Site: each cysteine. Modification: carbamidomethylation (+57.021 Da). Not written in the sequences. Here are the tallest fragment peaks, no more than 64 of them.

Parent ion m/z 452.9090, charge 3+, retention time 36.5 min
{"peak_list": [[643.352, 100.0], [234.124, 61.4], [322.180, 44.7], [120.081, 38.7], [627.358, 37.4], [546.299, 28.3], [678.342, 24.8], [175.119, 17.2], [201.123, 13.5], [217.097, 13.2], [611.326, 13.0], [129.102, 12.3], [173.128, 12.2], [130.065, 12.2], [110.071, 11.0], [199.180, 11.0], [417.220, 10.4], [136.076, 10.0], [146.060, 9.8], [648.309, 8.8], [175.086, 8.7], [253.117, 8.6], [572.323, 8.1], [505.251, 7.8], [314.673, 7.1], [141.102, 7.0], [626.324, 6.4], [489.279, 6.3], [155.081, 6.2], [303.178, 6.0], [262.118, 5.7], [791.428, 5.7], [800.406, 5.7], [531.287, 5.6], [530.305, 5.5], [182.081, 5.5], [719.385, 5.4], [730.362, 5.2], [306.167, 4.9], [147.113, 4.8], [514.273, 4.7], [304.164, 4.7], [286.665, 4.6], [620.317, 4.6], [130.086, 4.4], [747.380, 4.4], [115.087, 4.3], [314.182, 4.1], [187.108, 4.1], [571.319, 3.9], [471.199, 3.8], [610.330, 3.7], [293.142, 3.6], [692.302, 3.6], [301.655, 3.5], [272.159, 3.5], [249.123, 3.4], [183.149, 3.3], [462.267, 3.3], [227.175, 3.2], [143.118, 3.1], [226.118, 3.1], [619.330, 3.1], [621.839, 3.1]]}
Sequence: NYRAPQPLNQR [99%]
Elemental formula: C58H93N21O17; Precursor mass error: -0.5 ppm; Bonds covered: 8 of 10; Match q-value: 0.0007; Protein: carbonic anhydrase (CA14, E1BHD3); Protein positions: 262-272; Protein's organism: Bos taurus; Precursor neutral mass: 1355.705 Da; Cleavage: one end was not made by the enzyme
Assignments: 136.076 = Imm-Y, 175.119 = y1, 293.142 = b5-NH3 2+, 301.655 = b5 2+, 303.178 = y2, 314.182 = y5 2+, 417.220 = y3, 505.251 = b4, 530.305 = y4, 610.330 = y5-NH3, 621.839 = y10 2+, 627.358 = y5, 730.362 = b6

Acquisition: Sample source (organism): Bos taurus. Conditions of this sample: material: rod outer segment membranes. The proteins underwent trypsin digestion. The fragmentation method was HCD, and the measurements were made on Orbitrap Exploris 480.